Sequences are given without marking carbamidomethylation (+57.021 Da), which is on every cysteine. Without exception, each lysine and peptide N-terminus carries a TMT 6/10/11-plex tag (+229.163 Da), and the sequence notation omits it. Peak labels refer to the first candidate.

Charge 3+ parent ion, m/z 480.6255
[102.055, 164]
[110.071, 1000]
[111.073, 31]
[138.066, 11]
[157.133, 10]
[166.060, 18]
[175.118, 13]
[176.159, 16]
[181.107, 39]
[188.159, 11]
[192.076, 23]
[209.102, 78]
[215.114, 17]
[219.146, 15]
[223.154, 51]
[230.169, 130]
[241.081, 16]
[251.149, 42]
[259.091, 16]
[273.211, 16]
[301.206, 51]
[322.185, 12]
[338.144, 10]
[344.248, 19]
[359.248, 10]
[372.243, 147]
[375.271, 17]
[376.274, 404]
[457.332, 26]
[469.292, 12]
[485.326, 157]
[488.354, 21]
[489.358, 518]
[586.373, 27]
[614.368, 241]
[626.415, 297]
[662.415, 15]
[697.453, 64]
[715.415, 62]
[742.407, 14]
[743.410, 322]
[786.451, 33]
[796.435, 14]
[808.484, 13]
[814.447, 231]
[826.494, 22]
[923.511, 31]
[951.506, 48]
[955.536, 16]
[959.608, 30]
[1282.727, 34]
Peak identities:
y1: 376.274
y2: 489.358
y3: 626.415
y4: 697.453
y5: 826.494
y6: 955.536
b1: 301.206
b2: 372.243
b3: 485.326
b4: 614.368
b5: 743.410
b6: 814.447
b7: 951.506
y1-NH3: 359.248
y5-H2O: 808.484
b6-H2O: 796.435
a1: 273.211
a2: 344.248
a3: 457.332
a4: 586.373
a5: 715.415
a6: 786.451
a7: 923.511
AH-CO internal: 181.107
AH internal: 209.102
HL-CO internal: 223.154
EE-H2O internal: 241.081
HL internal: 251.149
EE internal: 259.091
AHL internal: 322.185
EAH internal: 338.144
imm. E: 102.055
imm. H: 110.071
whole tag: 230.169
imm. H M+1: 111.073
Possible peptides:
1) AAIEEAHLK, near certain, 99%
Modified residues: only the fixed ones
Molecular formula: C59[13C]8H112N14[15N]2O18
Monoisotopic mass: 1438.8550 Da
Mass error: -0.2 ppm
Bond coverage: 8 of 8
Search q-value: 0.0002
Residues the ladder does not order: none

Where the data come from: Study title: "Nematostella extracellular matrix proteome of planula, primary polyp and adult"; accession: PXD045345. Material from Nematostella vectensis was analysed. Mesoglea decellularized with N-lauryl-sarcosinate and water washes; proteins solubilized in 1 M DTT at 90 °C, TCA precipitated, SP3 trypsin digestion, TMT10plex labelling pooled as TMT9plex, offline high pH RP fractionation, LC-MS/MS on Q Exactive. The sample: material: decellularized mesoglea (extracellular matrix). Digestion protease: trypsin. Run on Q Exactive.